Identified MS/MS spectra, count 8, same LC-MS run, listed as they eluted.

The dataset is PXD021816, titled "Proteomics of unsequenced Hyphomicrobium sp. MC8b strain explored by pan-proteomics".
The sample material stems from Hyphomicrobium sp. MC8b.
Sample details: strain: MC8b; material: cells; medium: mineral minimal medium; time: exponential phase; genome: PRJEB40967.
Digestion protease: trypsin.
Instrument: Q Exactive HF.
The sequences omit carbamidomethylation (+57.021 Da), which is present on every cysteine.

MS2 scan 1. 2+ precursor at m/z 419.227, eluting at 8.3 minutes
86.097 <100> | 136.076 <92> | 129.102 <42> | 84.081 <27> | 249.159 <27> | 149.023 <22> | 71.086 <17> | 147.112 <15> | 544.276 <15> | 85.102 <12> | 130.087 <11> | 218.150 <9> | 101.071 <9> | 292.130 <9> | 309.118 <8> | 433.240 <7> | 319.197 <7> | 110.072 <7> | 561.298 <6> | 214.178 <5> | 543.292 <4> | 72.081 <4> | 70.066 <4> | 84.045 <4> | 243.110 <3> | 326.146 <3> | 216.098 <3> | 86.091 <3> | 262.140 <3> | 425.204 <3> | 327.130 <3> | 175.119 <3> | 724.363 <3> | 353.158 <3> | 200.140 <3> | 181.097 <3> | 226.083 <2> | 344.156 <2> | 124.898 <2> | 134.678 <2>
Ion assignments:
ion	m/z
immonium Q-NH3	84.045
immonium K-NH3	84.081
immonium L/I	86.097
immonium Q	101.071
y(1)-H2O	129.102
y(1)-NH3	130.087
immonium Y	136.076
y(1)	147.112
y(2)-H2O	200.140
int(NT)	216.098
y(2)	218.150
int(QN)	243.110
a(2)	249.159
int(YQ)	292.130
y(3)	319.197
int(QNT-H2O)	326.146
int(QNT)	344.156
y(4)	433.240
y(5)-H2O	543.292
y(5)-NH3	544.276
y(5)	561.298
y(6)	724.363
Putative IDs:
* LYQNTAK - 99%
Calculated mass: 836.4392 Da | Bonds covered: 6 of 6

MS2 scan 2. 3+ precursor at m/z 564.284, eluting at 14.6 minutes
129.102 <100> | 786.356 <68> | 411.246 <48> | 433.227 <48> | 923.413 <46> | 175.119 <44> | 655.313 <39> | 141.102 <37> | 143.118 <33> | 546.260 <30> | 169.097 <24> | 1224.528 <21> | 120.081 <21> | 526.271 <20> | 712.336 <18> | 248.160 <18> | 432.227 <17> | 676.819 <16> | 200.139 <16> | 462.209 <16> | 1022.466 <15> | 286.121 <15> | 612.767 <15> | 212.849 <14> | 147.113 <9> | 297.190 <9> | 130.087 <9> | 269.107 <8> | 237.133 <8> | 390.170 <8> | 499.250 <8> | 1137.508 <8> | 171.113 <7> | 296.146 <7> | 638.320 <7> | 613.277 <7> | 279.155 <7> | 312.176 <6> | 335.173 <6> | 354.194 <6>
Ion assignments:
ion	m/z
int(AP-CO)	141.102
a(2)	143.118
int(AP)	169.097
b(2)	171.113
y(1)	175.119
int(AK)	200.139
int(VH)	237.133
int(HM)	269.107
int(PAK)	297.190
y(2)	312.176
y(3)	411.246
y(7)++	462.209
int(PAKSD)	499.250
y(4)	526.271
y(10)++	612.767
y(5)	655.313
y(11)++	676.819
y(12)++	712.336
y(6)	786.356
y(7)	923.413
y(8)	1022.466
y(9)	1137.508
y(10)	1224.528
Putative IDs:
* VAPAKSDVHMEDVHR - 99%
Calculated mass: 1689.8257 Da | Bonds covered: 13 of 14

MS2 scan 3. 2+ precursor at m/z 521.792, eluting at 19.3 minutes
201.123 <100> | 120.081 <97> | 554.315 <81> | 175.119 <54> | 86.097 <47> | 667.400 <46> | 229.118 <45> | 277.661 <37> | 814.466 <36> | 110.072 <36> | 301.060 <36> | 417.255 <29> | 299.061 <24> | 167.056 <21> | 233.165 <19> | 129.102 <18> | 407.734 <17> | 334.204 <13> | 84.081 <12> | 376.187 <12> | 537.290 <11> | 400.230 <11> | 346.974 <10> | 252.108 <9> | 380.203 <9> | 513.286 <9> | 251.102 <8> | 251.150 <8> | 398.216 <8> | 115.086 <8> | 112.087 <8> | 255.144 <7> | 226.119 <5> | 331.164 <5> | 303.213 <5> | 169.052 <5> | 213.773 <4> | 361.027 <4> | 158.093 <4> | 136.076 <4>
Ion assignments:
ion	m/z
immonium K-NH3	84.081
immonium L/I	86.097
immonium H	110.072
immonium R-NH3	112.087
immonium F	120.081
y(1)-NH3	158.093
y(1)	175.119
a(2)	201.123
b(2)	229.118
int(IH)	251.150
int(HN)	252.108
y(4)++	277.661
y(2)	303.213
y(5)++	334.204
b(3)	376.187
int(HNK)	380.203
int(FIH)	398.216
y(3)-NH3	400.230
y(6)++	407.734
y(3)	417.255
precursor-NH3++	513.286
y(4)-NH3	537.290
y(4)	554.315
y(5)	667.400
y(6)	814.466
Putative IDs:
* DLFIHNKR - 99%
Calculated mass: 1041.5720 Da | Bonds covered: 6 of 7

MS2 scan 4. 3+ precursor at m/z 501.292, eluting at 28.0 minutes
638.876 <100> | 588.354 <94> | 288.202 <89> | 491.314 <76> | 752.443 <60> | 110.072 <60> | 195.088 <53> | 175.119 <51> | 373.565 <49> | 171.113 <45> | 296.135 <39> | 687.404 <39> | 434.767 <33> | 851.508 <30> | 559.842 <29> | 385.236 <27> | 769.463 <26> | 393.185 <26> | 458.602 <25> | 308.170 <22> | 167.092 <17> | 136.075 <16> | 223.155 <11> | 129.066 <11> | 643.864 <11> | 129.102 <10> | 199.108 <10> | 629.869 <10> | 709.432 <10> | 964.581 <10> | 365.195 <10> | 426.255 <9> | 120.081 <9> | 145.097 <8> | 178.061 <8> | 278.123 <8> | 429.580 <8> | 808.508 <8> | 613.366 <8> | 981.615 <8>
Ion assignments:
ion	m/z
immonium H	110.072
b(2)	129.066
int(GH-CO)	167.092
int(PT-CO)	171.113
y(1)	175.119
int(GH)	195.088
int(PT)	199.108
int(TGH-H2O)	278.123
y(2)	288.202
int(TGH)	296.135
int(PTGH)	393.185
y(11)+++	426.255
y(12)+++	458.602
y(8)++	491.314
y(9)++	559.842
y(10)++	588.354
y(11)-H2O++	629.869
y(11)++	638.876
y(12)++	687.404
y(8)-NH3	964.581
y(8)	981.615
Putative IDs:
* GAPTGHVVPIRELR - 99%
Calculated mass: 1500.8525 Da | Bonds covered: 7 of 13

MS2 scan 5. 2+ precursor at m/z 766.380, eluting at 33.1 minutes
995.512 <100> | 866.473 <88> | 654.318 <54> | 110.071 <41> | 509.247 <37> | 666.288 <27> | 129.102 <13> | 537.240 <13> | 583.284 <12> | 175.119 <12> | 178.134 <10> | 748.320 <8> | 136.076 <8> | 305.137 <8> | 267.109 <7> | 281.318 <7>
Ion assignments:
ion	m/z
immonium H	110.071
immonium Y	136.076
y(1)	175.119
int(HE)	267.109
a(5)	509.247
b(5)	537.240
y(5)	583.284
y(6)	654.318
b(6)	666.288
b(7)-NH3	748.320
y(8)	866.473
y(9)	995.512
Putative IDs:
* LDNGHEVIAYTSGR - 90%
Calculated mass: 1530.7427 Da | Bonds covered: 5 of 13

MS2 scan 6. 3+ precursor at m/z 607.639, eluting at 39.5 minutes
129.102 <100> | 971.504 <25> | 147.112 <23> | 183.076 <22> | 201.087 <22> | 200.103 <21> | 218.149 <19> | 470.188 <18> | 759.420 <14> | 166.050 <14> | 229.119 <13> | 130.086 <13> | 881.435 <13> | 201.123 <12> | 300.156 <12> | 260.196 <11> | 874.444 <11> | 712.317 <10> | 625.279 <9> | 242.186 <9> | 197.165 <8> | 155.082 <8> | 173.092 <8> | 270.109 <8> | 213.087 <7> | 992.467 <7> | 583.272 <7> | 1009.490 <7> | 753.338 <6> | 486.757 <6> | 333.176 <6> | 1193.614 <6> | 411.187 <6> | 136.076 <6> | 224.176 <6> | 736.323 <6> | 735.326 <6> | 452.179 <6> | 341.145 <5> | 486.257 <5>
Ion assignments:
ion	m/z
y(1)-H2O	129.102
y(1)-NH3	130.086
immonium Y	136.076
y(1)	147.112
b(2)-NH3	183.076
b(2)	200.103
y(2)-NH3	201.123
y(2)	218.149
int(AEV)	300.156
y(3)	333.176
y(5)	625.279
y(6)-H2O	735.326
y(6)	753.338
y(7)	881.435
y(8)-NH3	992.467
y(8)	1009.490
y(10)	1193.614
Putative IDs:
* AQAEVEAIQKQYEDAK - 99%
Calculated mass: 1819.8952 Da | Bonds covered: 9 of 15

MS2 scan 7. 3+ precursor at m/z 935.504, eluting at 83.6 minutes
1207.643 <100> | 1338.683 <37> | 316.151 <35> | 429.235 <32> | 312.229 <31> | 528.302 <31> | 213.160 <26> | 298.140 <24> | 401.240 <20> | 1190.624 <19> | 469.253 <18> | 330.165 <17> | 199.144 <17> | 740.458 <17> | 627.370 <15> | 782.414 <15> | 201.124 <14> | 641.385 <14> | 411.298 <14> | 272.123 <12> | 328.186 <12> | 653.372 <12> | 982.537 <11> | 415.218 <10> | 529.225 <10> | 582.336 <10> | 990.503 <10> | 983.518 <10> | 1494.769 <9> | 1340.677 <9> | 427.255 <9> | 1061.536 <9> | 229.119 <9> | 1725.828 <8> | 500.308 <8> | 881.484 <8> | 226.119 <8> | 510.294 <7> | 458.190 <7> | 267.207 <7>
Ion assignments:
ion	m/z
int(VV)	199.144
b(2)	201.124
int(IV)	213.160
int(PQ)	226.119
int(DI)	229.119
int(DGV)	272.123
b(3)-H2O	298.140
int(IVV)	312.229
b(3)	316.151
int(DIV)	328.186
int(TDI)	330.165
a(4)	401.240
int(VVLV)	411.298
int(DIVV)	427.255
b(4)	429.235
y(4)	469.253
a(5)	500.308
b(5)-H2O	510.294
b(5)	528.302
y(5)	582.336
b(6)	627.370
y(6)	653.372
b(7)	740.458
y(7)	782.414
y(8)	881.484
y(9)	982.537
y(11)-NH3	1190.624
y(11)	1207.643
y(12)	1338.683
y(14)	1494.769
Putative IDs:
* VTDIVVLVVAADDGVMPQTVEAINHAK - 99%
Calculated mass: 2803.4790 Da | Bonds covered: 15 of 26

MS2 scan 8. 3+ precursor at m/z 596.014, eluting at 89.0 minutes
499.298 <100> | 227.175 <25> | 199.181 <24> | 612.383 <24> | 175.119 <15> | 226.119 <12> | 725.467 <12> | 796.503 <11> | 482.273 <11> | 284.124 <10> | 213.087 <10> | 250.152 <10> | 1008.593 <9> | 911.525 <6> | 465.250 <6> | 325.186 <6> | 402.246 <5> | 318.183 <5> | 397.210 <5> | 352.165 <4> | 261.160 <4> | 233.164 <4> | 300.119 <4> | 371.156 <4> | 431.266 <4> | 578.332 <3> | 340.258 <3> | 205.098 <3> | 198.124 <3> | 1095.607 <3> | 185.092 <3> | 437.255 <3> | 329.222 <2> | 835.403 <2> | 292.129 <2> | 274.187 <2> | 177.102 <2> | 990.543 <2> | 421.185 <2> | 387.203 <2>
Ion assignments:
ion	m/z
y(1)	175.119
a(2)	199.181
b(2)	227.175
int(PDA)	284.124
int(GFS)	292.129
int(SPD)	300.119
int(IFG)	318.183
int(VPQ)	325.186
b(3)	340.258
int(FGF)	352.165
int(SPDA)	371.156
int(PDAL)	397.210
int(LIFG)	431.266
int(IFGF)	465.250
y(5)	612.383
y(6)	725.467
y(7)	796.503
y(8)	911.525
b(9)	990.543
y(9)	1008.593
y(10)	1095.607
Putative IDs:
* ILIFGFSPDALVPQIR - 99%
Calculated mass: 1785.0189 Da | Bonds covered: 9 of 15